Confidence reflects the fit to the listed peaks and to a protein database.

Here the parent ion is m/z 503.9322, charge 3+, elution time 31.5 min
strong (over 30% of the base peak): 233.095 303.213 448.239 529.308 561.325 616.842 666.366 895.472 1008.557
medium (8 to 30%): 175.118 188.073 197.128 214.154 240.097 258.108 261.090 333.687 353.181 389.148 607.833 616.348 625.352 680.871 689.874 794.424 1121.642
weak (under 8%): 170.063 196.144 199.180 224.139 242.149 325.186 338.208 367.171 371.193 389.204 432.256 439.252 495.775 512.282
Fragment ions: 529.308 = y4 | 895.472 = y7 | 666.366 = y5 | 616.842 = y10-NH3^2 | 233.095 = a2 | 303.213 = y2 | 1008.557 = y8 | 448.239 = y7^2 | 561.325 = y9^2 | 794.424 = y6 | 689.874 = y11^2 | 175.118 = y1 | 261.090 = b2 | 616.348 = y10-H2O^2 | 625.352 = y10^2 | 389.148 = b3 | 240.097 = int. EQ-H2O | 258.108 = int. EQ | 214.154 = int. QL-CO | 333.687 = y5^2 | 680.871 = y11-H2O^2 | 1121.642 = y9 | 353.181 = int. EQL-H2O | 367.171 = int. TQH | 512.282 = y4-NH3 | 389.204 = y6-NH3^2 | 432.256 = y3 | 371.193 = int. EQL | 242.149 = int. QL | 495.775 = y8-H2O^2
Putative peptide: MEQLLTQHPEKR
Certainty: very strong
Modifications: none
Elemental formula: C64H108N20O20S
Cleavages seen: 11 of 11
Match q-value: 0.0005
Observed mass: 1508.775 Da
Residues the ladder does not order: none

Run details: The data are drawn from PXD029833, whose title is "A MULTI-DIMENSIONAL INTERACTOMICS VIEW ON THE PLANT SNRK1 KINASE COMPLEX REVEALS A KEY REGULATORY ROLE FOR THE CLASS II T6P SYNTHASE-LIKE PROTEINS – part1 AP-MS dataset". Material from Arabidopsis thaliana was analysed. enzyme=trypsin.